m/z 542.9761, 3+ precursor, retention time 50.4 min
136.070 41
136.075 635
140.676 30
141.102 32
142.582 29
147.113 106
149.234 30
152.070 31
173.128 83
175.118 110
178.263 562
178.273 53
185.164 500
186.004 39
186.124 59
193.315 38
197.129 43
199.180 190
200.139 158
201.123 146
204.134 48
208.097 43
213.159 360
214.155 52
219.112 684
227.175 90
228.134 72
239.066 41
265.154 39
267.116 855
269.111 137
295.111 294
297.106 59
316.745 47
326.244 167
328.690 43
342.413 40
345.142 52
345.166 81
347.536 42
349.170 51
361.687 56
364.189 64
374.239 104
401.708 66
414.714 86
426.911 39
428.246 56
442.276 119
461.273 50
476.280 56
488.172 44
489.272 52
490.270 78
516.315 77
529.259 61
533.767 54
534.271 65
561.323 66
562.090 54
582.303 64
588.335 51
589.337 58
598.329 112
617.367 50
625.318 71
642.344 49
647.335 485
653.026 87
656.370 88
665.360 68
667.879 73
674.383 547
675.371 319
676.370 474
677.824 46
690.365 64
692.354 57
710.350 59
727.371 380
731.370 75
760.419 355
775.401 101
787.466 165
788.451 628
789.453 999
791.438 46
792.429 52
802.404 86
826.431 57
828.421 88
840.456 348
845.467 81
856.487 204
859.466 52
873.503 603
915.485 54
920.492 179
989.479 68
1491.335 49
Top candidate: K[+57.0215]QNLGELIGTLNAAK
Assignment confidence: fair, 75%
Alternative assignments: [+57.0215]-KQNLGELIGTLNAAK [speculative, 10%]
Source protein: Triosephosphate isomerase (A0A096NGJ9)
Observed mass: 1625.906 Da
Labelled peaks under the best match:
mz,ion
674.38,y7+
727.37,b6+
840.46,b7+
787.47,y8+
200.14,y2-H2O+
201.12,y2-NH3+
598.33,b5+
147.11,y1+
656.37,y7-H2O+
516.32,y5+
364.19,b6++
710.35,b6-NH3+
617.37,y6+
328.69,y7-H2O++

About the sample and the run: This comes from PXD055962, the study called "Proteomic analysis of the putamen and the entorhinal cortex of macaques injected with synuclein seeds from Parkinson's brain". Sample details: organism: Papio (baboon). The protein sample was treated with trypsin for digestion. Instrument: Orbitrap Fusion Lumos (fragmentation by HCD).